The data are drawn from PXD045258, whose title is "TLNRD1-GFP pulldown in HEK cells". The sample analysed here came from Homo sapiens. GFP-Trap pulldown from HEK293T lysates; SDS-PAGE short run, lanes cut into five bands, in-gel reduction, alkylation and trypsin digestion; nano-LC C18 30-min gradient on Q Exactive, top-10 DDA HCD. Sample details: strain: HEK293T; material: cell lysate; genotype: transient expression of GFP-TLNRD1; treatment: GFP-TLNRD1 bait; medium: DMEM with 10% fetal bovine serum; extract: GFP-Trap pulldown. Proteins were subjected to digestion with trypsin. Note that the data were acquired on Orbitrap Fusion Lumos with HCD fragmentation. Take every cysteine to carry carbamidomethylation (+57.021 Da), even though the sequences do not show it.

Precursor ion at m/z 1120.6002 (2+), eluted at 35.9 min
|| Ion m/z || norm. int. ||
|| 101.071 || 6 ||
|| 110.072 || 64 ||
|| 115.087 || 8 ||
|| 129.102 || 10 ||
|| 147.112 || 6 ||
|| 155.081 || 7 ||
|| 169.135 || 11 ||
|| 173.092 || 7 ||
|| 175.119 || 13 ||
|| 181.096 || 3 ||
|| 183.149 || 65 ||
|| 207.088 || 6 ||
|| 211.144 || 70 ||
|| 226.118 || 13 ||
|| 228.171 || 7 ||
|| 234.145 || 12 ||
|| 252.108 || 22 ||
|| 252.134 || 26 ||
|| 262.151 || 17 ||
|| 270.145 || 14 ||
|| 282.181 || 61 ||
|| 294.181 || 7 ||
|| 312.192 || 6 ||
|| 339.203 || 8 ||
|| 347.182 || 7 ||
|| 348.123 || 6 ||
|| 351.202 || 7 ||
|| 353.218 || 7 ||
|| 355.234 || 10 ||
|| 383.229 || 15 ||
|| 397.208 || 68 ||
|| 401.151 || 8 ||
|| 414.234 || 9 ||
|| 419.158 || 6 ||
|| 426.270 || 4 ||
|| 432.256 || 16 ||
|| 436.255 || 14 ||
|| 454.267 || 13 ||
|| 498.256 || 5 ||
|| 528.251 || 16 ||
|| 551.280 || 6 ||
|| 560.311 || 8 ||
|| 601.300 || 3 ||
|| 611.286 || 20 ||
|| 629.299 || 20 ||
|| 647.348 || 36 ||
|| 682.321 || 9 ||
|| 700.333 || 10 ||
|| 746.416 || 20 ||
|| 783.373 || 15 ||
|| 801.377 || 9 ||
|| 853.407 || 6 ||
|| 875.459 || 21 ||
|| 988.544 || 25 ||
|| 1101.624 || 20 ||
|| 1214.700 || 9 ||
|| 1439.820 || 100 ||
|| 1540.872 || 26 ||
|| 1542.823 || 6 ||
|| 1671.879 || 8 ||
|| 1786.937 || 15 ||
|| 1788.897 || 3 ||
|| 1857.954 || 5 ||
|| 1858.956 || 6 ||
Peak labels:
  175.119 y1
  262.151 y2
  432.256 y4
  560.311 y5
  647.348 y6
  746.416 y7
  875.459 y8
  988.544 y9
  1101.624 y10
  1214.700 y11
  1439.820 y13
  1540.872 y14
  1786.937 y16
  1857.954 y17
  173.092 b2
  270.145 b3
  383.229 b4
  454.267 b5
  700.333 b7
  801.377 b8
  155.081 b2-H2O
  252.134 b3-H2O
  436.255 b5-H2O
  551.280 b6-H2O
  682.321 b7-H2O
  783.373 b8-H2O
  355.234 a4
  426.270 a5
  183.149 internal PL-CO
  211.144 internal PL
  226.118 internal PQ
  282.181 internal PLA
  294.181 internal TPL-H2O
  312.192 internal TPL
  339.203 internal PQL
  348.123 internal DMT
  397.208 internal PLAD
  419.158 internal ADMT
  528.251 internal PLADM
  629.299 internal PLADMT
  101.071 immonium Q
  1858.956 y17 iso1
Candidates, best first:
1. ATPLADMTPQLLLEVSQGLSR, 99%
Calculated mass: 2239.1882 Da | Share of listed intensity explained: 78% | Backbone bonds with an ion: 16 of 20 | Protein: Talin rod domain-containing protein 1 (TLNRD1, Q9H1K6) | Species: Homo sapiens | Residues whose order the peaks leave open: A1-T2, D6-M7, P9-Q10, G18-L19